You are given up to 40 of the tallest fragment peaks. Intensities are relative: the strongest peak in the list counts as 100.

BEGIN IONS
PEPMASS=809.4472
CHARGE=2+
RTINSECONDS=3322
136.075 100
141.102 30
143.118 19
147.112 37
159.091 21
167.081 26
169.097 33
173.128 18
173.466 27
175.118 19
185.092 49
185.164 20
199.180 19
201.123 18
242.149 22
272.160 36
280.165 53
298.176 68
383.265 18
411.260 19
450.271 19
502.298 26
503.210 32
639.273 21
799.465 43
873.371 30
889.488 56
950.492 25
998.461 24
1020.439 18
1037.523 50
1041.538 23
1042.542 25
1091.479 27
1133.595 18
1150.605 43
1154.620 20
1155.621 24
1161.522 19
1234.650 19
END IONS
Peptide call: VAPSILSADYVNLQK - fairly high, 90%
Mods: none
Calculated monoisotopic mass: 1616.8774 Da
Observed mass: 1616.880 Da
Matched peaks:
136.075	Imm-Y
143.118	a2
147.112	y1
272.160	int LSA
280.165	int PSI-H2O
298.176	int PSI
411.260	int PSIL
450.271	b5-H2O
502.298	y4
950.492	y8
1037.523	y9
1150.605	y10

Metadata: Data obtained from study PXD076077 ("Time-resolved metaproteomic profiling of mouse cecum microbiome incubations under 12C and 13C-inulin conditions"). Protease for the digest: trypsin. How were the spectra acquired? On Orbitrap Fusion, using HCD.